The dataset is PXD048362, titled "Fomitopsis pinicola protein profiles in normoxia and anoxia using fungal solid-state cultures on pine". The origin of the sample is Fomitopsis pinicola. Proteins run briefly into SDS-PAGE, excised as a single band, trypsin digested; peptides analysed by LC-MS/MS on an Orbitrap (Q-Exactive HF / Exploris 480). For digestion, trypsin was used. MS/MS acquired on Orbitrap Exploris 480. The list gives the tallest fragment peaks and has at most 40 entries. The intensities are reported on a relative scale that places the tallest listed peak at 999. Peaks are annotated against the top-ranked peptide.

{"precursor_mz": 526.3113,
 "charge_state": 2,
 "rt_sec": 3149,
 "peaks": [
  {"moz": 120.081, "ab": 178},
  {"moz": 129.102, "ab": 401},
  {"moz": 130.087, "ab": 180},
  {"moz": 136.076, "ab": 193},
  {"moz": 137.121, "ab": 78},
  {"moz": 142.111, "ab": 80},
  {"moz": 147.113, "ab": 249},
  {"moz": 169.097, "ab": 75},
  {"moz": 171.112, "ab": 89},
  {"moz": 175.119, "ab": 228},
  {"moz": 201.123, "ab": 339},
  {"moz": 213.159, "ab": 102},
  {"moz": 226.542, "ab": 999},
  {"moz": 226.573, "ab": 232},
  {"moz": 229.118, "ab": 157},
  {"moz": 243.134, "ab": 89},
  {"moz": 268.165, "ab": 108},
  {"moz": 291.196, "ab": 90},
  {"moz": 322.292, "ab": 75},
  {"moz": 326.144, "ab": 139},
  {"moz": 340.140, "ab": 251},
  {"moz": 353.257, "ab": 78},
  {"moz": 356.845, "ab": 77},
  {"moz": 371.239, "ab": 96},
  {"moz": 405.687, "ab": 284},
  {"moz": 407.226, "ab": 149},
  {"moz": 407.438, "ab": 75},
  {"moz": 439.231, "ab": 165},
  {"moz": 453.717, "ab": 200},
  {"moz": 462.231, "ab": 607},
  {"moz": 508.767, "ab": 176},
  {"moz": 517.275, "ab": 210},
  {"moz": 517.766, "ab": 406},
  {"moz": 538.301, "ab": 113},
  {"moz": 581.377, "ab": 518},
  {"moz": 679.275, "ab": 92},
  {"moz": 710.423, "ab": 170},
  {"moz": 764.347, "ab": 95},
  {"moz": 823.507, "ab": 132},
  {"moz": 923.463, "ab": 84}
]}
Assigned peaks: 175.119 is y1 +R; 371.239 is y3 +PV; 581.377 is y5 +PL; 291.196 is y5 2+; 710.423 is y6 +E; 823.507 is y7 +L; 229.118 is b2 +EV; 201.123 is a2
Peptide matches:
1) EVLEPLPVR, probability 99%
Modified residues: none
Molecular formula: C48H82N12O14
Backbone bonds with an ion: 5 of 8
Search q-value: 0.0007
Source protein: Cytidyltransferase-like domain-containing protein (FOMPIDRAFT_1043061, S8FEG1)
Protein positions: 231-239